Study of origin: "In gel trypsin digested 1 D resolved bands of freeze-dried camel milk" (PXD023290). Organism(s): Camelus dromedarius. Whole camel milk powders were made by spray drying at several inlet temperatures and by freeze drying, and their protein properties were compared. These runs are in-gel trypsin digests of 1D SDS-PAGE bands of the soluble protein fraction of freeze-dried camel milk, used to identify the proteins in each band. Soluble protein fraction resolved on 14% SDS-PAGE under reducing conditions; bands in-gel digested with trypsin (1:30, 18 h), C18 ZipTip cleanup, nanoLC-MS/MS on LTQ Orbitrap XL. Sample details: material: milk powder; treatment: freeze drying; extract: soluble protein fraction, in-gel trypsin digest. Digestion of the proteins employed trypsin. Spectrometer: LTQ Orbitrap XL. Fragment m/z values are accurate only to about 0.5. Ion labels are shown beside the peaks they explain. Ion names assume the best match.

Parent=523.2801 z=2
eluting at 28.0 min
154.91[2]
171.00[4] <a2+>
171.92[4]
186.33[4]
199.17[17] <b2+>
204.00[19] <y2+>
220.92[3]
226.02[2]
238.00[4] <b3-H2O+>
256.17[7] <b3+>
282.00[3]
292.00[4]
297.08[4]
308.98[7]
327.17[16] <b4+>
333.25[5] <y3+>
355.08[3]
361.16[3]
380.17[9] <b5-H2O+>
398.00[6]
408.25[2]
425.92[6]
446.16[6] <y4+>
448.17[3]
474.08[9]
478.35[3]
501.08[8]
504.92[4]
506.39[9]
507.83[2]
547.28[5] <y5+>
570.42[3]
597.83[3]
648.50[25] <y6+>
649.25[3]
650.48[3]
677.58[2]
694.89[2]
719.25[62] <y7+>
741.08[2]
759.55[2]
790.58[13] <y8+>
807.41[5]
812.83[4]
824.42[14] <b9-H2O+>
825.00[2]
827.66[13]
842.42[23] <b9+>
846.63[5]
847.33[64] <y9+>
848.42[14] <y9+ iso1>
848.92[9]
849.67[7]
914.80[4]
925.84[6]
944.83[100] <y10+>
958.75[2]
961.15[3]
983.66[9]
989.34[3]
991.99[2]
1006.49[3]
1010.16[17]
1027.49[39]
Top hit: TPGAATTLEGK
Confidence: high, 99%
Precursor mass error: +0.5 ppm
Matched intensity: 62%
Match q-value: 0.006
Taxon: Camelus dromedarius
Termini: one end was not made by the enzyme